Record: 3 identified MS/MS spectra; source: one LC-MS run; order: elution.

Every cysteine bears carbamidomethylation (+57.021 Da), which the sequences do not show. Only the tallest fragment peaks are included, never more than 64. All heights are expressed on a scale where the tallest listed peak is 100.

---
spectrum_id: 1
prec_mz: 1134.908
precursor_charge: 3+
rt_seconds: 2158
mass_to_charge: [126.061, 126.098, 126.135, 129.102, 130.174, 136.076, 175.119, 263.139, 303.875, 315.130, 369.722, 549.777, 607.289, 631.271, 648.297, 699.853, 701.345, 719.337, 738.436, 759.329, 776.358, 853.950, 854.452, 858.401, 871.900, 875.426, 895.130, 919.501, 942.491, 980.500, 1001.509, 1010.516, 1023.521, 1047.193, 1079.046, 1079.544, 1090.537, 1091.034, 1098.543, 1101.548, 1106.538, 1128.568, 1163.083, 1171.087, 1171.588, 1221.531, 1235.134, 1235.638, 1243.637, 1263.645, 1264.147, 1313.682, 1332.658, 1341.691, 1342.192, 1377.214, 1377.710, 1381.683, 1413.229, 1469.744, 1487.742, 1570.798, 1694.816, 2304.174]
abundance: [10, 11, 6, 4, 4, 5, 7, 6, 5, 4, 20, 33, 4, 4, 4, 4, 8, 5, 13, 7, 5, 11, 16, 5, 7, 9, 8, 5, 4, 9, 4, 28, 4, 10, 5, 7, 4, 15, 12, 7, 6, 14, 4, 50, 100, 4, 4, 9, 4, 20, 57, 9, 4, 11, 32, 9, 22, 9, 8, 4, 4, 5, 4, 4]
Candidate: VYAENAAGVGKPSHPSEPVLAIDACEPPRNVR via the M+2 peak
Estimated probability: 90%
Calculated monoisotopic mass: 3399.6994 Da
Share of listed intensity explained: 76%
Peak assignments:
- immonium Y, 136.076
- y1, 175.119
- b2, 263.139
- int. AEN, 315.130
- y6^2+, 369.722
- y9^2+, 549.777
- y10^2+, 607.289
- b6-NH3, 631.271
- b6, 648.297
- b7, 719.337
- y6, 738.436
- b8-NH3, 759.329
- b8, 776.358
- y15^2+, 853.950
- y15^2+ isotope, 854.452
- b9-NH3, 858.401
- b9, 875.426
- y18-H2O^2+, 1001.509
- y18^2+, 1010.516
- y19^2+, 1079.046
- y19^2+ isotope, 1079.544
- y9, 1098.543
- parent-NH3^3+, 1128.568
- y21^2+, 1171.087
- y21^2+ isotope, 1171.588
- y22^2+, 1235.134
- y22^2+ isotope, 1235.638
- y23^2+, 1263.645
- y23^2+ isotope, 1264.147
- y25^2+, 1341.691
- y25^2+ isotope, 1342.192
- y26^2+, 1377.214
- y26^2+ isotope, 1377.710
- b14, 1381.683
- y28^2+, 1469.744
- b17, 1694.816

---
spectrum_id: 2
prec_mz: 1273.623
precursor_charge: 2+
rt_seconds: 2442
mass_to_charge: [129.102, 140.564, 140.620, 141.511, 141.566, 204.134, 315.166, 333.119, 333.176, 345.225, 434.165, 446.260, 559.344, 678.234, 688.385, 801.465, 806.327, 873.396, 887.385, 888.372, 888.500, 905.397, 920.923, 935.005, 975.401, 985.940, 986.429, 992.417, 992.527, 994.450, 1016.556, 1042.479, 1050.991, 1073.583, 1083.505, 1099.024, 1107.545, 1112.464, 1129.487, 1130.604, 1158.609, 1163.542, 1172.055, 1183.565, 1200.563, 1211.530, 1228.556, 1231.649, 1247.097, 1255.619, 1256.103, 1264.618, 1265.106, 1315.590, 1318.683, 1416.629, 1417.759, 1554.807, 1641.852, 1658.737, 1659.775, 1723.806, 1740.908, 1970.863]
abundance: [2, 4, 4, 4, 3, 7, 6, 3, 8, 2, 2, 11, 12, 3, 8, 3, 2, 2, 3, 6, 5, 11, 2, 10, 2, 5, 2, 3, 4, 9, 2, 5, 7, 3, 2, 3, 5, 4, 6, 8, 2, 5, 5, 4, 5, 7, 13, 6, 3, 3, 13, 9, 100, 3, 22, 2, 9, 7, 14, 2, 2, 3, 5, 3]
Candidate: W[Dioxidation]NTEDKVSHVSTGGGASLELLEGK
Estimated probability: 90%
Calculated monoisotopic mass: 2545.2296 Da
Share of listed intensity explained: 88%
Peak assignments:
- y1-H2O, 129.102
- y2, 204.134
- y3-H2O, 315.166
- b2, 333.119
- y3, 333.176
- b3, 434.165
- y4, 446.260
- y5, 559.344
- b5, 678.234
- y6, 688.385
- y7, 801.465
- b6, 806.327
- b17^2+, 873.396
- b7-H2O, 887.385
- b7-NH3, 888.372
- y8, 888.500
- b7, 905.397
- b18-H2O^2+, 920.923
- y19^2+, 935.005
- b8-NH3, 975.401
- b19-NH3^2+, 985.940
- y20^2+, 992.527
- b19^2+, 994.450
- y10, 1016.556
- b20-NH3^2+, 1042.479
- b20^2+, 1050.991
- y11, 1073.583
- b21-NH3^2+, 1099.024
- b21^2+, 1107.545
- b9-NH3, 1112.464
- b9, 1129.487
- y12, 1130.604
- b22-NH3^2+, 1163.542
- b22^2+, 1172.055
- b23^2+, 1200.563
- b10-NH3, 1211.530
- b10, 1228.556
- y13, 1231.649
- parent-H2O^2+, 1264.618
- parent-NH3^2+, 1265.106
- b11, 1315.590
- y14, 1318.683
- b12, 1416.629
- y15, 1417.759
- y16, 1554.807
- y17, 1641.852
- b16, 1658.737
- y18, 1740.908
- b19-NH3, 1970.863

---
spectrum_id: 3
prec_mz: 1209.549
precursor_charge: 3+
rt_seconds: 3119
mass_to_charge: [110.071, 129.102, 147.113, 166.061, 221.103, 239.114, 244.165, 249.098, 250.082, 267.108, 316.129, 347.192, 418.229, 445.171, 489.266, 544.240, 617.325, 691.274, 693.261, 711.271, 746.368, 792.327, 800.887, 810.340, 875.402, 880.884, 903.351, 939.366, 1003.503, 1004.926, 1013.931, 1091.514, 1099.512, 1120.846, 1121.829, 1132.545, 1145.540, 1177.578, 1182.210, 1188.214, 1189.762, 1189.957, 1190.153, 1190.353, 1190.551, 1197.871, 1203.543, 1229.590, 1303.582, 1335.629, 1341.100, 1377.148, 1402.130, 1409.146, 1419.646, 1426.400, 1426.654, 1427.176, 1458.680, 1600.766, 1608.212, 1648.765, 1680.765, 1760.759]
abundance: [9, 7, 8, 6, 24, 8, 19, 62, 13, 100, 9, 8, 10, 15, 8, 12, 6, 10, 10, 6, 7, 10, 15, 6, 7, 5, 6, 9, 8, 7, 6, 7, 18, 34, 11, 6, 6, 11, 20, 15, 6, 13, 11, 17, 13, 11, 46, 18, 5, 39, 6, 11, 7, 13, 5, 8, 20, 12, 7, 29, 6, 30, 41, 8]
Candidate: EHPW[Dioxidation]EVM[Oxidation]PDLYFYRDPEEIEKEEQAAAEK
Estimated probability: 85%
Alternatives: other - 15%
Calculated monoisotopic mass: 3625.6195 Da
Share of listed intensity explained: 70%
Peak assignments:
- immonium H, 110.071
- y1-H2O, 129.102
- y1, 147.113
- a2, 239.114
- b2-H2O, 249.098
- b2, 267.108
- int. PW[Dioxidation], 316.129
- y3, 347.192
- y4, 418.229
- int. PW[Dioxidation]E, 445.171
- y5, 489.266
- int. PW[Dioxidation]EV, 544.240
- y6, 617.325
- int. PW[Dioxidation]EVM[Oxidation], 691.274
- b5-H2O, 693.261
- b5, 711.271
- y7, 746.368
- b6-H2O, 792.327
- y14^2+, 800.887
- b6, 810.340
- y8, 875.402
- b7-H2O, 939.366
- y9, 1003.503
- b15-H2O^2+, 1004.926
- b15^2+, 1013.931
- y18^2+, 1091.514
- y27^3+, 1120.846
- y10, 1132.545
- parent-CH4SO^3+, 1188.214
- parent-H2O^3+, 1203.543
- y20^2+, 1229.590
- y22^2+, 1335.629
- y23-CH4SO^2+, 1377.148
- y23^2+, 1409.146
- y24^2+, 1458.680
- y14, 1600.766
- y27-CH4SO^2+, 1648.765
- y27^2+, 1680.765

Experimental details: Sample source (organism): Homo sapiens. Conditions of this sample: material: right atrium biopsy; clinical group: mitral valve regurgitation; fraction: 12. Digestion of the proteins employed trypsin. Run on Q Exactive, fragmented with HCD.